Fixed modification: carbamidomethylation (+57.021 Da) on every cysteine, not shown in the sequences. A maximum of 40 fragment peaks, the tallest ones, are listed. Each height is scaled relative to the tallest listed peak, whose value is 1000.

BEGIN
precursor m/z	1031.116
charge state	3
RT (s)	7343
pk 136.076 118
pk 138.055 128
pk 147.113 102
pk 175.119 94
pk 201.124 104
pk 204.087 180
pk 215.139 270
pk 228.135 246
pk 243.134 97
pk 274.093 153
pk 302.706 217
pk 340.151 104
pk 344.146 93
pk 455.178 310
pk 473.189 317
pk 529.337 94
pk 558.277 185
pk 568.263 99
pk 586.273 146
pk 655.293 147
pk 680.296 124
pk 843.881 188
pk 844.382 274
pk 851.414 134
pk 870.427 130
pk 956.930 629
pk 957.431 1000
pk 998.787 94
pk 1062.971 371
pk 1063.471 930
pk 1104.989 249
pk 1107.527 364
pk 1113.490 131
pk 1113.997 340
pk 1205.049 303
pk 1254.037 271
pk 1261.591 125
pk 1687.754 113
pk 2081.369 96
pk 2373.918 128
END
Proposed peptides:
1. ELDDIS(ph)LTPDPEPTHEDPNYLMANER 0.70
2. ELDDISLT(ph)PDPEPTHEDPNYLMANER 0.15
Precursor neutral mass: 3090.326 Da
Peaks accounted for, assuming the first:
y1 175.119
y9 1107.527
y14^2+ 843.881
y16^2+ 956.930
y18^2+ 1062.971
y19^2+ 1113.490
b2 243.134
b4 473.189
b5 586.273
y19-17^2+ 1104.989
b3-18 340.151
b4-18 455.178
b5-18 568.263
b6-98 655.293
a2 215.139
a5 558.277
internal-LDD 344.146
immonium Y 136.076
y14^2+ iso1 844.382
y16^2+ iso1 957.431
y18^2+ iso1 1063.471
y19^2+ iso1 1113.997

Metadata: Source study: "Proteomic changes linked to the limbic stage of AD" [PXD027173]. Organism(s): Homo sapiens. Conditions of this sample: material: brain tissue, hippocampal formation; clinical group: Alzheimer's disease (Braak stage III-IV); extract: Fe(III)-IMAC phosphopeptide enrichment. The protein sample was treated with trypsin for digestion. For these measurements the instrument was Q Exactive HF and fragmentation was done by HCD.